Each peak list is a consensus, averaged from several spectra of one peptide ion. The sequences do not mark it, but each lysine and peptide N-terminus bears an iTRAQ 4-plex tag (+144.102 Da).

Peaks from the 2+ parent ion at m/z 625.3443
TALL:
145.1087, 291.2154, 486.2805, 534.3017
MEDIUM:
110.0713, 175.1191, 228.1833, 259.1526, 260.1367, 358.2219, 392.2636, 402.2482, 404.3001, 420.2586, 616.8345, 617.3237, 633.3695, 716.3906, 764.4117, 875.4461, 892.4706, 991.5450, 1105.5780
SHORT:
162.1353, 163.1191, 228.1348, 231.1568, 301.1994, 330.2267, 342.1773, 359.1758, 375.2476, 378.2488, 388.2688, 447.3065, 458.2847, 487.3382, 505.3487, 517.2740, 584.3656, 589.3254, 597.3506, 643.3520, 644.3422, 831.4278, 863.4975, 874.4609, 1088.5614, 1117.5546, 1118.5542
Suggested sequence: NVQMVNEK (99%)
Mods: only the fixed ones; Formula: C47[13C]6H92N14[15N]2O16S; Theoretical neutral mass: 1248.6740 Da; Backbone bonds with an ion: 7 of 7
Fragment matches:
291.2154,y1 +K
420.2586,y2 +E
534.3017,y3 +N
633.3695,y4 +V
764.4117,y5 +M
892.4706,y6 +Q
991.5450,y7 +V
259.1526,b1 +N
358.2219,b2 +V
486.2805,b3 +Q
617.3237,b4 +M
716.3906,b5 +V
402.2482,y2-H2O
517.2740,y3-NH3
874.4609,y6-H2O
875.4461,y6-NH3
231.1568,a1
330.2267,a2
458.2847,a3
589.3254,a4
616.8345,p-NH3^2+
228.1348,int VQ
359.1758,int VQM
145.1087,intact tag

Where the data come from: The sample comes from Plasmodium falciparum. Ion dissociation was performed by HCD.